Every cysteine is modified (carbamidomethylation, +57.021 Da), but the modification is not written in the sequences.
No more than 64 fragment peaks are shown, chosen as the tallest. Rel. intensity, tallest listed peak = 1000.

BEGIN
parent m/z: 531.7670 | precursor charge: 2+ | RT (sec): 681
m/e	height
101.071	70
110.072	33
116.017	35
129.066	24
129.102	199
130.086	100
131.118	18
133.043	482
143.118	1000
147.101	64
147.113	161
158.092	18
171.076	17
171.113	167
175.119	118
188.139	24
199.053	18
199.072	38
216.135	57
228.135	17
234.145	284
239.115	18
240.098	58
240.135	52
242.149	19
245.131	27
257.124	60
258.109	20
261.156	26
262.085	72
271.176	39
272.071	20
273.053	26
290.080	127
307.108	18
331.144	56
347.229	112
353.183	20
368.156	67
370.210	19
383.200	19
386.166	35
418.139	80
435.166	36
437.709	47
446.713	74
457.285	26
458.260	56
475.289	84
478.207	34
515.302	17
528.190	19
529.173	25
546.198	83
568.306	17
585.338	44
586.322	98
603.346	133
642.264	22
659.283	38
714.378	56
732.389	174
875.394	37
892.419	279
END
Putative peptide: GLCEQQLSK
Confidence: 99%
Error: +1.8 ppm
Share of listed intensity explained: 83%
Neutral mass: 1061.519 Da
Peptide ends: one end was not made by the enzyme
Residues the ladder does not order: G1-L2
Matched peaks:
imm Q 101.071
y1-H2O 129.102
y1-NH3 130.086
imm C(cam) 133.043
a2 143.118
y1 147.113
b2 171.113
y2-H2O 216.135
y2 234.145
internal EQ-H2O 240.098
internal QL 242.149
internal QQ 257.124
internal EQ 258.109
internal CE-CO 262.085
internal CE-H2O 272.071
internal CE 290.080
b3 331.144
y3 347.229
internal EQQ-H2O 368.156
internal QQL 370.210
internal EQQ 386.166
internal CEQ 418.139
y7-H2O^2+ 437.709
y7^2+ 446.713
y4-NH3 458.260
y4 475.289
internal CEQQ 546.198
y5-H2O 585.338
y5-NH3 586.322
y5 603.346
y6-H2O 714.378
y6 732.389
y7-NH3 875.394
y7 892.419

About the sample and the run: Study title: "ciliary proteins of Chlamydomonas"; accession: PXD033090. Sample from Chlamydomonas reinhardtii. The study asks how different transition zone proteins control the protein composition of cilia in Chlamydomonas reinhardtii. Cilia were isolated from wild type and three transition zone mutants (tctn1, cep290, nphp4) and profiled by label-free proteomics. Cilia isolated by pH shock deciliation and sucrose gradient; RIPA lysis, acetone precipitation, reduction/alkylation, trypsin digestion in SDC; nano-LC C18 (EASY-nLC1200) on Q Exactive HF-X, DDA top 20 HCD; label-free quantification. Experimental condition: strain: 21gr (CC-1690, mt+); genotype: wild type; material: cilia. Enzymatic digestion was performed using trypsin. Fragmentation mode: HCD.